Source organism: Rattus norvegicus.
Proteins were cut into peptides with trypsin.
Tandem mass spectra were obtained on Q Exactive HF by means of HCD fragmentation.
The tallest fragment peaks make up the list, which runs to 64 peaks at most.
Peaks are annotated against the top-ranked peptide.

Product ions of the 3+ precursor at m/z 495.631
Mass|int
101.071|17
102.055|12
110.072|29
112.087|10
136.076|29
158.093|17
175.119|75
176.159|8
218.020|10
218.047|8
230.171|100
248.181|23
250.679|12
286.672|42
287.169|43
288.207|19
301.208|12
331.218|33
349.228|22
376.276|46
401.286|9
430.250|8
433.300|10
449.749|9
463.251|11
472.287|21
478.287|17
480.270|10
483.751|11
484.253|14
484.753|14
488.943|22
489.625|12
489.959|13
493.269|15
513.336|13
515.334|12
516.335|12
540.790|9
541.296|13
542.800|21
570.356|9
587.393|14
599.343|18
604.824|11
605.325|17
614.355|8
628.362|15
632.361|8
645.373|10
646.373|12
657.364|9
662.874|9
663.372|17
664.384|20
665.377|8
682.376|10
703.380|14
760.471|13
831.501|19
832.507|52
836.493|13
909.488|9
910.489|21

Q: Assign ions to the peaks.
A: 230.171 (cleaved tag) | 175.119 (y1) | 349.228 (y6-H2O 2+) | 542.800 (b8 2+) | 288.207 (y2) | 599.343 (b9 2+) | 101.071 (imm. Q) | 158.093 (y1-NH3) | 493.269 (b7 2+) | 484.753 (b7-NH3 2+) | 587.393 (y5) | 484.253 (b7-H2O 2+) | 541.296 (y10-H2O 2+) | 489.959 (precursor-NH3 3+) | 102.055 (imm. E) | 250.679 (y4 2+) | 489.625 (precursor-H2O 3+) | 112.087 (imm. R-NH3) | 682.376 (b4-NH3) | 401.286 (y3) | 449.749 (b6 2+) | 570.356 (b3)

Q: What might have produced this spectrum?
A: [TMT6plex]-RPSEAQSVILR - confident, 99%

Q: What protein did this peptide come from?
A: DENN domain containing 6A (Dennd6a, D4A544), residues 421 to 431 (not unique: other genes encoding it, 1).

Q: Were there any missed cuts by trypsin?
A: There are none.